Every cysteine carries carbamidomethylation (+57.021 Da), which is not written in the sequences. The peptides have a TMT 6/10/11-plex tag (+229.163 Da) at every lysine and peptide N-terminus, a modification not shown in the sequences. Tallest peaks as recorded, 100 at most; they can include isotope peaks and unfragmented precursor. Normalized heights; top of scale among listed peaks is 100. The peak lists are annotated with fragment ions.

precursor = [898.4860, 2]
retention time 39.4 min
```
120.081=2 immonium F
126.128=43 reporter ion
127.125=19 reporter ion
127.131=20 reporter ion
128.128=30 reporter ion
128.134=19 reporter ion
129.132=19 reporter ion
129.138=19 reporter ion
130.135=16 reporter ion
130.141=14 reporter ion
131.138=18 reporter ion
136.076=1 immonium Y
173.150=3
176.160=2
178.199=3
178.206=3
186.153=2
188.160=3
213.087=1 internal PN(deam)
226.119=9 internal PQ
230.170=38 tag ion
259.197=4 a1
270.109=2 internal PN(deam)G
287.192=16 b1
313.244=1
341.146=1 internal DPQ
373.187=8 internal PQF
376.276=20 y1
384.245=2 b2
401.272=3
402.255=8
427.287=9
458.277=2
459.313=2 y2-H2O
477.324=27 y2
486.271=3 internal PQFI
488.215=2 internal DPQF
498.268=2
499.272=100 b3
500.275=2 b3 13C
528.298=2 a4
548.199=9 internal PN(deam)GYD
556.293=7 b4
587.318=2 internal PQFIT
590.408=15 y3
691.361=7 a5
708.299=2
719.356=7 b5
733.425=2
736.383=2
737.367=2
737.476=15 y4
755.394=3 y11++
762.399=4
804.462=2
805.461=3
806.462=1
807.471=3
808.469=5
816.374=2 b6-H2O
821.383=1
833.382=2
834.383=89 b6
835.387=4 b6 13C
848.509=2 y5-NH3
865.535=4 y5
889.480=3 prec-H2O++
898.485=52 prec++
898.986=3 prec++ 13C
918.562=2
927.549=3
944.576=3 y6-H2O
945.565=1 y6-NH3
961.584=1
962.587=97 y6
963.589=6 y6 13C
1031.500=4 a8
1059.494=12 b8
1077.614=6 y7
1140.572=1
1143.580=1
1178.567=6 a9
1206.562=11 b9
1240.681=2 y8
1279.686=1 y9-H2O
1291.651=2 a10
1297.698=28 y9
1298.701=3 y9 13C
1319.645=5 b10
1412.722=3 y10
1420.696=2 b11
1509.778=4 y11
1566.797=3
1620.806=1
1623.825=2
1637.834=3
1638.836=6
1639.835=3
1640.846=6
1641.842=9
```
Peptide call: GPN(deam)GYDPQFITK
Chance of being right: 0.99
Lower-ranked matches: none in contention
Molecular formula: C77[13C]8H128N16[15N]2O24
Calculated mass: 1794.9558 Da
Error: +0.9 ppm
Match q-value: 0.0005
Organism: Mus musculus

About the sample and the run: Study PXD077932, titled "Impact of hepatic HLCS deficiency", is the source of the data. The sample was prepared from Mus musculus. Recorded for this sample: run type: fraction series; material: liver; genotype: Hlcs floxed; time: 24 h fasted; tmt mix: eGFP-injected control and iCre-injected Hlcs liver knockout; fraction: 1. The protease used was trypsin. Spectra were acquired by HCD fragmentation; the instrument was Orbitrap Fusion Lumos.